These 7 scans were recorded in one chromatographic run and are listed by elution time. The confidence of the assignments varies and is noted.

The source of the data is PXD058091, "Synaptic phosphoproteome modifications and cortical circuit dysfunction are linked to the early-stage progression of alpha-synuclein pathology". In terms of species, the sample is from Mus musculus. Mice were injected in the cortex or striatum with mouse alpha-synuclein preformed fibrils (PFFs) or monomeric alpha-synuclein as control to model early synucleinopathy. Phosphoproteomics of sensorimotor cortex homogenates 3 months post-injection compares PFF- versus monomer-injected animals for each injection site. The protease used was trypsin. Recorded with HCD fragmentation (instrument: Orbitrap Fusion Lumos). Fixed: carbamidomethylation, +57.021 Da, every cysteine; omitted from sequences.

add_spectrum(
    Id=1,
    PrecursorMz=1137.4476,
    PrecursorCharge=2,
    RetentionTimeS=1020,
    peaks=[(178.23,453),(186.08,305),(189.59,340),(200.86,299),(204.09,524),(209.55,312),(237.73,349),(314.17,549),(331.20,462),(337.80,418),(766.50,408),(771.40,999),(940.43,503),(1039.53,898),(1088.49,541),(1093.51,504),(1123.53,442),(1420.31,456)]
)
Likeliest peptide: LEAVSHTSDM(+15.99)HCGYGDS(+79.97)PSK (confidence 0.60) or none of these (confidence 0.40)
Neutral mass: 2272.881 Da
Annotation: 314.17 -> b(3), 331.20 -> y(3), 940.43 -> b(9)

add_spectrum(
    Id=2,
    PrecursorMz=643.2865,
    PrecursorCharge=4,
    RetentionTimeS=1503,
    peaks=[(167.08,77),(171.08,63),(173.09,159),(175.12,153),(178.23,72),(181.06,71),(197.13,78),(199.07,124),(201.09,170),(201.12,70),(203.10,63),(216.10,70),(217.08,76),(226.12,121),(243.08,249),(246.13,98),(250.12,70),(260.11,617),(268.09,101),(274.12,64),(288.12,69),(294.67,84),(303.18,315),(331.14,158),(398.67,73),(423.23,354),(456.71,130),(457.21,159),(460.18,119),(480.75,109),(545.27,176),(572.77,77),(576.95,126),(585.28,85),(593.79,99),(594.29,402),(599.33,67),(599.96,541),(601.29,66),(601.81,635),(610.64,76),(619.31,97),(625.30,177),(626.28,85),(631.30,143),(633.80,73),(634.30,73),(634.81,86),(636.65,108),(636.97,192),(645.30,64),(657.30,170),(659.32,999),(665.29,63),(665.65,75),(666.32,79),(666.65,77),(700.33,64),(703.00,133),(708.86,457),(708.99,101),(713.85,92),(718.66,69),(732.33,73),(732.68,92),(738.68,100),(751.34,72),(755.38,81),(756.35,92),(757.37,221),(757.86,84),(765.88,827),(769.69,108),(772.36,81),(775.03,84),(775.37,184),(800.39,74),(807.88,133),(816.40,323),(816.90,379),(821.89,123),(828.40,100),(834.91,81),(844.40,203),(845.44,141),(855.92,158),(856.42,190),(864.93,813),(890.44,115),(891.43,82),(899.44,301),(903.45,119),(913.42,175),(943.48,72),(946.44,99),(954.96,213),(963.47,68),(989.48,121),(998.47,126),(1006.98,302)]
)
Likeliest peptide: MQAESQS(+79.97)PTNVDLEDKEREQR (confidence 0.98)
Protein match: 182 kDa tankyrase-1-binding protein (Tnks1bp1, P58871)
Location: 1057-1077
Neutral mass: 2569.117 Da
Annotation: 173.09 -> int AE-CO, 175.12 -> y(1), 199.07 -> int ES-H2O, 201.09 -> int AE, 216.10 -> int SQ, 217.08 -> int ES, 243.08 -> b(2)-NH3, 260.11 -> b(2), 288.12 -> int AES, 294.67 -> y(4)++, 303.18 -> y(2), 331.14 -> b(3), 423.23 -> y(6)++, 460.18 -> b(4), 480.75 -> y(7)++, 545.27 -> y(8)++, 576.95 -> y(14)+++, 601.81 -> y(9)++, 659.32 -> y(10)++, 700.33 -> y(5)-NH3, 708.86 -> y(11)++, 757.37 -> y(12)-NH3++, 765.88 -> y(12)++, 807.88 -> y(13)-NH3++, 816.40 -> y(13)++, 816.90 -> y(13)++ 13C, 855.92 -> y(14)-H2O++, 856.42 -> y(14)-NH3++, 864.93 -> y(14)++, 899.44 -> y(15)-H3PO4++, 963.47 -> y(16)-H3PO4++, 1006.98 -> y(17)-H3PO4++

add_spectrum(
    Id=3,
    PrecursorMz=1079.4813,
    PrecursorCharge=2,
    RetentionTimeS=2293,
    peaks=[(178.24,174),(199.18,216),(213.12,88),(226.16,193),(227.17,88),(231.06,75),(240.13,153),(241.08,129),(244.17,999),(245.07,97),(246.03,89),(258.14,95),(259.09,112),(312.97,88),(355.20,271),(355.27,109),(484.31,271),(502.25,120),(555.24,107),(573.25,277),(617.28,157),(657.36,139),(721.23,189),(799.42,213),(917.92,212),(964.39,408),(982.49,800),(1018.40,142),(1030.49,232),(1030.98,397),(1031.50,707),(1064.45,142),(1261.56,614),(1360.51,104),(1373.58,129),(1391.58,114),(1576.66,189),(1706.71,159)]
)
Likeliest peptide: LLKEGEEPTVYS(+79.97)DDEEPK (confidence 0.85) or none of these (confidence 0.15)
Protein match: Membrane-associated progesterone receptor component 1 (Pgrmc1, O55022)
Location: 170-187
Neutral mass: 2156.948 Da
Annotation: 199.18 -> a(2), 226.16 -> y(2)-H2O, 227.17 -> b(2), 241.08 -> int EE-H2O, 244.17 -> y(2), 245.07 -> int DE, 259.09 -> int EE, 355.20 -> y(3)-H2O, 355.27 -> b(3), 484.31 -> b(4), 502.25 -> y(4), 617.28 -> y(5), 799.42 -> b(7), 964.39 -> y(8)-H3PO4, 1030.49 -> parent-H3PO4++, 1030.98 -> parent-H3PO4++ 13C, 1261.56 -> y(11)-H3PO4, 1576.66 -> y(14)-H3PO4

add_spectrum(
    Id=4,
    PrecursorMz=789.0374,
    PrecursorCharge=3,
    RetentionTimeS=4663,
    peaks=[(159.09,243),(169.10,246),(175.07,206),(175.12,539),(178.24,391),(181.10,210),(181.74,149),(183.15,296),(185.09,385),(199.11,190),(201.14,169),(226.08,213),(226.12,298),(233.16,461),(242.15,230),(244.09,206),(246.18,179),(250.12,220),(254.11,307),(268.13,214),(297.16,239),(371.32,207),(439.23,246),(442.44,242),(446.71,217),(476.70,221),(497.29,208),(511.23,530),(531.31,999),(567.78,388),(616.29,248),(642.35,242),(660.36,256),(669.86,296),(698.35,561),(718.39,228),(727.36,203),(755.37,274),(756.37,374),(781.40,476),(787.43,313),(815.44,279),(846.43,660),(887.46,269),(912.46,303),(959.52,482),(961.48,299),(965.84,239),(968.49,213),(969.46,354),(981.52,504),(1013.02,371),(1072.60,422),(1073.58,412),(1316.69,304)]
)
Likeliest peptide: SSS(+79.97)PSASLTEHELLWEPTSVK (confidence 0.60) or SSSPSAS(+79.97)LTEHELLWEPTSVK (confidence 0.10) or SSSPS(+79.97)ASLTEHELLWEPTSVK (confidence 0.10) or none of these (confidence 0.20)
Same sequence; the site is what is uncertain.
Protein match: Nuclear receptor binding SET domain protein 2 (Nsd2, D3Z3E0)
Location: 616-636
Neutral mass: 2364.090 Da
Annotation, assuming the first: 159.09 -> immonium W, 175.07 -> b(2), 244.09 -> b(3)-H3PO4, 246.18 -> y(2), 531.31 -> y(5), 642.35 -> y(6)-H2O, 660.36 -> y(6), 669.86 -> y(11)++, 756.37 -> parent-H3PO4+++, 846.43 -> y(7), 959.52 -> y(8), 1072.60 -> y(9)

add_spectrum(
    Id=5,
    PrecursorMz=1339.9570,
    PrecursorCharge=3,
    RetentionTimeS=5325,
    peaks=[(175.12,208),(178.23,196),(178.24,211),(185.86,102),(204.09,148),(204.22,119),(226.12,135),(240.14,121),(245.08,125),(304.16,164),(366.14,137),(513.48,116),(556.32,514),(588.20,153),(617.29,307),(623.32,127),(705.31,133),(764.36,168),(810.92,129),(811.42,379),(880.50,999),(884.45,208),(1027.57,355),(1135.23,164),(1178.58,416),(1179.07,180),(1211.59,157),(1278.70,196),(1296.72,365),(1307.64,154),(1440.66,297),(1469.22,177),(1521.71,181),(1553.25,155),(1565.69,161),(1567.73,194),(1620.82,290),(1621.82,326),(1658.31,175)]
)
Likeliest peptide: (+42.01)-MDETS(+79.97)PLVSPERAQPPEYTFPSGSGAHFPQVPGGAVR (confidence 0.25) or (+42.01)-MDETSPLVS(+79.97)PERAQPPEYTFPSGSGAHFPQVPGGAVR (confidence 0.25) or (+42.01)-MDET(+79.97)SPLVSPERAQPPEYTFPSGSGAHFPQVPGGAVR (confidence 0.05) or none of these (confidence 0.45)
Same sequence; the site is what is uncertain.
Neutral mass: 4016.849 Da
Annotation, assuming the first: 175.12 -> y(1), 556.32 -> y(6), 588.20 -> b(5)-H3PO4, 810.92 -> y(17)++, 880.50 -> y(9), 884.45 -> y(18)++, 1027.57 -> y(10), 1553.25 -> y(30)-NH3++, 1620.82 -> y(17), 1621.82 -> y(17) 13C

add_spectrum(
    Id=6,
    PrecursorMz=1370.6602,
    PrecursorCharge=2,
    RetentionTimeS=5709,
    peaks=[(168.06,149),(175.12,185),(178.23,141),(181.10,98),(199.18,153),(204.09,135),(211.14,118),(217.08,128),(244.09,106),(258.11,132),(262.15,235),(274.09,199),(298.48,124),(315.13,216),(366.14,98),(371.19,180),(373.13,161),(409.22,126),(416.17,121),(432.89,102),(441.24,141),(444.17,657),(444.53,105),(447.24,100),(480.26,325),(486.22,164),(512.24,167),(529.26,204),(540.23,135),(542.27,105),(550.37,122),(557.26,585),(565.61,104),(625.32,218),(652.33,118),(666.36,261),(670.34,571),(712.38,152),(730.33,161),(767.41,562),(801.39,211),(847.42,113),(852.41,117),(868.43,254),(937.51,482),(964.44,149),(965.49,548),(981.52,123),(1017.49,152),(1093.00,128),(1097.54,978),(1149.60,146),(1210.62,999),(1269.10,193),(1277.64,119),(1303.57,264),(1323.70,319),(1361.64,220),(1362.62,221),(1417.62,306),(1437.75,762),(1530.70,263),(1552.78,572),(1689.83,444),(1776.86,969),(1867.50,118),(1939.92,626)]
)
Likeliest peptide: ADQELLMYSHDNIICGITSVAFSR (confidence 0.99)
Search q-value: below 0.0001
Protein match: Guanine nucleotide-binding protein G(I)/G(S)/G(T) subunit beta-2 (Gnb2, P62880)
Location: 257-280
Neutral mass: 2739.306 Da
Annotation: 175.12 -> y(1), 244.09 -> int DQ, 258.11 -> int QE, 262.15 -> y(2), 315.13 -> b(3), 371.19 -> int QEL, 373.13 -> int DQE, 409.22 -> y(3), 444.17 -> b(4), 480.26 -> y(4), 486.22 -> int DQEL, 529.26 -> a(5), 540.23 -> b(5)-NH3, 557.26 -> b(5), 652.33 -> b(6)-H2O, 666.36 -> y(6), 670.34 -> b(6), 767.41 -> y(7), 801.39 -> b(7), 937.51 -> y(9), 964.44 -> b(8), 1097.54 -> y(10), 1210.62 -> y(11), 1269.10 -> y(22)-NH3++, 1277.64 -> y(22)++, 1303.57 -> b(11), 1323.70 -> y(12), 1361.64 -> parent-H2O++, 1417.62 -> b(12), 1437.75 -> y(13), 1530.70 -> b(13), 1552.78 -> y(14), 1689.83 -> y(15), 1776.86 -> y(16), 1939.92 -> y(17)

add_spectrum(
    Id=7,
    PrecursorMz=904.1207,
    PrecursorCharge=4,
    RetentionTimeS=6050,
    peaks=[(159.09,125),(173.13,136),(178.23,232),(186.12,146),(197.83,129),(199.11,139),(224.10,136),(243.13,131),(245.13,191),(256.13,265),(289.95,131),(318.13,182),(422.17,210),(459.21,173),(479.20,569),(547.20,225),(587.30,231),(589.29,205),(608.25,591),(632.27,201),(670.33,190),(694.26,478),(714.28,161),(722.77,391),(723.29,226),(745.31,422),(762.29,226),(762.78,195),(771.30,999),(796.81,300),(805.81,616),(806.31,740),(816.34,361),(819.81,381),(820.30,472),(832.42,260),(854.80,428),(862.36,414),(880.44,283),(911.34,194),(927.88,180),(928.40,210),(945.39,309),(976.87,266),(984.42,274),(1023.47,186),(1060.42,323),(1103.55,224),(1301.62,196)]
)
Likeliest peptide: SSVSDLVNSLTSEMLMLS(+79.97)PGS(+79.97)EEDEAHEGCSR (confidence 0.90)
Protein match: Synaptotagmin-7 (Syt7, Q9R0N7)
Location: 102-133
Neutral mass: 3612.454 Da
Annotation: 245.13 -> int ML, 256.13 -> b(3)-H2O, 318.13 -> int TSE, 422.17 -> y(3), 479.20 -> y(4), 547.20 -> y(14)+++, 589.29 -> b(6), 608.25 -> y(5), 670.33 -> b(7)-H2O, 694.26 -> y(12)-H3PO4++, 722.77 -> y(13)-H3PO4++, 745.31 -> y(6), 771.30 -> y(14)-H3PO4++, 816.34 -> y(7), 820.30 -> y(14)++, 854.80 -> y(15)-H3PO4++, 911.34 -> y(16)-H3PO4++, 945.39 -> y(8), 976.87 -> y(17)-H3PO4++, 1060.42 -> y(9), 1103.55 -> b(11), 1301.62 -> b(13)-H2O